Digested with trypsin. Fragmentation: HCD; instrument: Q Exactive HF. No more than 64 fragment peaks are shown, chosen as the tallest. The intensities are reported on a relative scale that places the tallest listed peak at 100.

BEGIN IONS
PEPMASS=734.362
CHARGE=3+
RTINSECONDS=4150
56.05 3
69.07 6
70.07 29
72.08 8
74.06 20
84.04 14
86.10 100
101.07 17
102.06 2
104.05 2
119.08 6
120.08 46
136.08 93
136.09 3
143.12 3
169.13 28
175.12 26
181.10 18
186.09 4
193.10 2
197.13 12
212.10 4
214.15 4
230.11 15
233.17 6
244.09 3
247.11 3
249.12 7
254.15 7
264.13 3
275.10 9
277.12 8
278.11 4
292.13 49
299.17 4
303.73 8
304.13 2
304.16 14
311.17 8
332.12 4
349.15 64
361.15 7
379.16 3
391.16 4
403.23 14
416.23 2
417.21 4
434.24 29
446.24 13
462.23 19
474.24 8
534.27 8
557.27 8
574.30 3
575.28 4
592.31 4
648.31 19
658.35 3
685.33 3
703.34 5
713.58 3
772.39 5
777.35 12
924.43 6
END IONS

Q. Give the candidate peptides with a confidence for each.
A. YQGIPVGGYTQIFENMVER (prob. 99%)

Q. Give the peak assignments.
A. 70.07 P immonium; 72.08 V immonium; 74.06 T immonium; 84.04 E-H2O immonium; 86.10 L/I immonium; 101.07 Q immonium; 102.06 E immonium; 104.05 M immonium; 120.08 F immonium; 136.08 Y immonium; 169.13 int. PV-CO; 175.12 y1; 186.09 int. QG; 197.13 int. PV; 212.10 int. TQ-H2O; 230.11 int. TQ; 244.09 int. EN; 249.12 int. FE-CO; 254.15 int. PVG; 264.13 a2; 275.10 b2-NH3; 277.12 int. FE; 278.11 int. GGY; 292.13 b2; 299.17 int. QGI; 304.16 y2; 311.17 int. PVGG; 332.12 b3-NH3; 349.15 b3; 379.16 int. GGYT; 391.16 int. FEN; 403.23 y3; 434.24 a4; 462.23 b4; 474.24 int. PVGGY; 534.27 y4; 575.28 int. PVGGYT; 648.31 y5; 658.35 b6; 772.39 b8; 777.35 y6; 924.43 y7

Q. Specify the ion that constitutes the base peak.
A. m/z 86.10: L/I immonium, the immonium ion of leucine or isoleucine.

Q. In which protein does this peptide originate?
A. UDP-galactopyranose mutase (Glf) (R53137_KAKDMLNK_00475, A0ABM9MQX2), residues 198 to 216; the same sequence is also encoded elsewhere (other genes: 1).

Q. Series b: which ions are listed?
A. b2, b3, b4, b6 and b8.